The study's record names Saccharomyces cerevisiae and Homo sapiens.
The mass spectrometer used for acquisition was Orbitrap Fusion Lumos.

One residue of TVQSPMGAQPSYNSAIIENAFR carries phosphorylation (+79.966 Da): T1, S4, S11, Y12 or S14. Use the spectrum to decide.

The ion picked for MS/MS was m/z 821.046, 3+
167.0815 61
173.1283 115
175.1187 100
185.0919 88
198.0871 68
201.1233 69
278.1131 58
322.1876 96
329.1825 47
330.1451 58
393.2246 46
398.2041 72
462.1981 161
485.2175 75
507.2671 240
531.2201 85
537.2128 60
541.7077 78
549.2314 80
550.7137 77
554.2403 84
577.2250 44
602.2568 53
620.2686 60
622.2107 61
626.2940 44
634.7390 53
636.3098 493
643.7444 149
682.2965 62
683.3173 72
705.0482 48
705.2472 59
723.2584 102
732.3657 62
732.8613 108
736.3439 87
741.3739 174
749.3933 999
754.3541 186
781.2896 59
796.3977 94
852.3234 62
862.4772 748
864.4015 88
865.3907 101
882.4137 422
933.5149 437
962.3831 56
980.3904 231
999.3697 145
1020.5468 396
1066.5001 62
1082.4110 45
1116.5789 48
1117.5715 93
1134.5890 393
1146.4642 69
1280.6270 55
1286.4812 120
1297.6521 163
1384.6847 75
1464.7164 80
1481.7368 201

Ion evidence (b_2 at 201.1233 and b_3 at 329.1825) fits S4, not T1. When tested against y_13^2+ at 741.3739, b_9 at 980.3904 and y_13 at 1481.7368, the placement at S4 holds and the placement at S11 does not. With the modification on S4 there is a fit to y_13^2+ at 741.3739, b_9 at 980.3904 and y_13 at 1481.7368; with it on Y12 there is not. Answer: S4 (TVQS(+79.97)PMGAQPSYNSAIIENAFR).

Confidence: confident
Identified fragments:
  167.08 internal PS-18
  173.13 a_2
  175.12 y_1
  185.09 internal PS
  201.12 b_2
  278.11 internal YN
  322.19 y_2
  329.18 b_3
  393.22 y_3
  398.20 b_4-98
  462.20 internal PSYN
  485.22 internal PMGAQ
  507.27 y_4
  549.23 internal PSYNS
  620.27 internal PSYNSA
  626.29 b_6-98
  636.31 y_5
  683.32 b_7-98
  732.37 y_6-17
  732.86 y_13-17^2+
  741.37 y_13^2+
  749.39 y_6
  754.35 b_8-98
  781.29 b_7
  796.40 y_14-18^2+
  852.32 b_8
  862.48 y_7
  882.41 b_9-98
  933.51 y_8
  962.38 b_9-18
  980.39 b_9
  1020.55 y_9
  1066.50 b_11-98
  1116.58 y_10-18
  1117.57 y_10-17
  1134.59 y_10
  1146.46 b_11-18
  1280.63 y_11-17
  1297.65 y_11
  1384.68 y_12
  1464.72 y_13-17
  1481.74 y_13